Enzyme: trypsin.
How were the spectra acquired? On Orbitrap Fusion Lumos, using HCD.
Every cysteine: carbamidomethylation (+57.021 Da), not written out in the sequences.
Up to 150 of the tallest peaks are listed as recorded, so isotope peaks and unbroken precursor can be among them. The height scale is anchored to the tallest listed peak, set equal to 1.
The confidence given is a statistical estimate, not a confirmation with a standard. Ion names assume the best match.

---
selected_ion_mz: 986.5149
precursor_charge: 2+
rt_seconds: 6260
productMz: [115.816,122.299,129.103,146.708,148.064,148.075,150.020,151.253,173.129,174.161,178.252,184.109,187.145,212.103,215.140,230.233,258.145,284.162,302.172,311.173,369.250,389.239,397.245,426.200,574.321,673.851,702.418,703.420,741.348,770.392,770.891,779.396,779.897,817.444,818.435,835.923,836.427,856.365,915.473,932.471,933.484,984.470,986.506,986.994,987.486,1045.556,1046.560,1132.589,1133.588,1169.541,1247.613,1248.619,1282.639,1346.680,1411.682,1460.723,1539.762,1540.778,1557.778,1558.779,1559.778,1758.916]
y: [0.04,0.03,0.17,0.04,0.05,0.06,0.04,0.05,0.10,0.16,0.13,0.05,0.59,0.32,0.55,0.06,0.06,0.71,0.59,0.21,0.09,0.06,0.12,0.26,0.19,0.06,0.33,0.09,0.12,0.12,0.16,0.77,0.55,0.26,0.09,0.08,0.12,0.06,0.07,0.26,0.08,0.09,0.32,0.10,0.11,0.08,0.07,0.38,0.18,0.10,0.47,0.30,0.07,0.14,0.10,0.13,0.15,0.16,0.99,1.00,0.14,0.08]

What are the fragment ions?
1558.78 y14 isotope | 1557.78 y14 | 779.40 y14 2+ | 284.16 b3-H2O | 302.17 b3 | 187.15 a2 | 215.14 b2 | 779.90 y14 2+ isotope | 1247.61 y11 | 1132.59 y10 | 702.42 y6 | 212.10 internal-PN | 1248.62 y11 isotope | 426.20 internal-PNVD | 817.44 y7 | 932.47 y8 | 311.17 internal-PNV | 574.32 y5 | 1133.59 y10 isotope | 129.10 y1-H2O | 770.89 y14-H2O 2+ isotope | 1540.78 y14-H2O isotope | 1539.76 y14-H2O | 1346.68 y12 | 1559.78 y14 2nd isotope | 1460.72 y13 | 770.39 y14-H2O 2+ | 397.25 b4-H2O | 703.42 y6 isotope | 1045.56 y9 | 1046.56 y9 isotope | 389.24 y3 | 673.85 y12 2+ | 258.15 y2-H2O | 184.11 internal-PN-CO

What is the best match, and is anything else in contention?
- TISLPNVDSIDDKGQLEK, probability 0.99

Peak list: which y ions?
y3, y5, y6, y7, y8, y9, y10, y11, y12, y13 and y14.

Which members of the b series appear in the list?
b2 and b3.

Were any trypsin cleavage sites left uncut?
The sequence shows 1: after K13.